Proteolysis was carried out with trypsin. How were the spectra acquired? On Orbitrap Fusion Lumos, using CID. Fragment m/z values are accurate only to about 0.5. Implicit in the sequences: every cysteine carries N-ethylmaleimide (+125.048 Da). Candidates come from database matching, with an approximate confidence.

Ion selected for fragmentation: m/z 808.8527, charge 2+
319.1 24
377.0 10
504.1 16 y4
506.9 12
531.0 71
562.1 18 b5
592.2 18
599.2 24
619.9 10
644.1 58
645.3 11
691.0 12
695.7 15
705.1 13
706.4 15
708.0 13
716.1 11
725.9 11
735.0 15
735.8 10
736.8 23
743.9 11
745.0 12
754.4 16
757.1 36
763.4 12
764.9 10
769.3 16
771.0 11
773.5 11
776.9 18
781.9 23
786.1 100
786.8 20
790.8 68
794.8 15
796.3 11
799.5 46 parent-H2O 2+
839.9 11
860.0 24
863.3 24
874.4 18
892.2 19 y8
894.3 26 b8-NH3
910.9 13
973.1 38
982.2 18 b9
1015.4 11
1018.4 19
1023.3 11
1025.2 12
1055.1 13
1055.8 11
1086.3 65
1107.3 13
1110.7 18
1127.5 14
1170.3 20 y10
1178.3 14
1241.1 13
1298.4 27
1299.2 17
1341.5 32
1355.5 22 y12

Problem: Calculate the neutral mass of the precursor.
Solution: 1615.691 Da [(m/z − 1.00728) × 2].

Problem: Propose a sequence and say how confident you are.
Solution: {"FNNADYDAAMELSR": "99%"}

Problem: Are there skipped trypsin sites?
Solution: No site was missed.

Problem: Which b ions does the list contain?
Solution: b5 and b9.